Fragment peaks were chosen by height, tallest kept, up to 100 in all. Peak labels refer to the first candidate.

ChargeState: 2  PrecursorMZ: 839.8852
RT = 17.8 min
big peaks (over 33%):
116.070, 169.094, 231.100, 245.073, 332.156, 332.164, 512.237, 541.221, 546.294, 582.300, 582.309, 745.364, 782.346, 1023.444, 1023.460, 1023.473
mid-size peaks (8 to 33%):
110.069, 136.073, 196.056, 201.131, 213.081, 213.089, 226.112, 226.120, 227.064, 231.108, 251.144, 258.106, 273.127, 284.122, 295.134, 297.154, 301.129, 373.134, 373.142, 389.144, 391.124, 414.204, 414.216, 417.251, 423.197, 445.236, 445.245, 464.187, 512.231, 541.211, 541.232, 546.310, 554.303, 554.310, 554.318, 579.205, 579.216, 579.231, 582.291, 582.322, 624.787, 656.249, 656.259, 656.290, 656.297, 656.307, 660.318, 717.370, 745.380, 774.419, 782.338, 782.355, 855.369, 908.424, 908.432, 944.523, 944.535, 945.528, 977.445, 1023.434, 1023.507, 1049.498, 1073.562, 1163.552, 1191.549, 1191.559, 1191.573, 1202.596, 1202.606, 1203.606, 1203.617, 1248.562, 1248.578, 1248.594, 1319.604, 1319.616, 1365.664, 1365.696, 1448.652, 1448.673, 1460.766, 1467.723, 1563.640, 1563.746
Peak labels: 1023.46 [b(8)], 116.07 [y(1)], 745.36 [b(6)], 231.10 [y(2)], 332.16 [b(3)], 582.30 [b(5)], 541.22 [y(6)-H2O], 169.09 [b(2)], 579.22 [internal HYYD], 373.13 [internal GAED], 110.07 [immonium H], 624.79 [b(11)^2], 782.34 [b(14)^2], 136.07 [immonium Y], 1248.56 [b(11)], 414.22 [internal YLH], 464.19 [internal HYY], 554.31 [a(5)], 226.12 [internal PAG], 660.32 [b(12)^2], 1563.64 [b(14)], 1448.65 [b(13)], 656.29 [y(7)], 908.43 [b(7)], 1163.55 [a(10)], 258.11 [internal GAE], 512.23 [b(8)^2], 445.25 [b(4)], 417.25 [a(4)], 284.12 [internal DPA], 717.37 [a(6)], 213.09 [y(2)-H2O], 297.15 [internal PAGA], 1319.60 [b(12)], 1191.55 [b(10)]
Leading candidate: PAYLHYYDPAGAEDP
Confidence in the match: 99%
Precursor error: +14.7 ppm | Matched intensity: 40% | Precursor neutral mass: 1677.756 Da | Residues whose order the peaks leave open: P1-A2, P9-A10

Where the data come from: The sample material stems from Homo sapiens. Experimental condition: run type: fraction series; strain: IHW09061; material: HLA-homozygous B lymphoblastoid cells; medium: RPMI with 15% fetal bovine serum and sodium pyruvate; extract: HLA-DQ-bound peptides (SPVL3 antibody affinity eluate); fraction: RP-HPLC fraction 21. Undigested sample; no protease applied. Tandem mass spectra were obtained on TripleTOF 5600.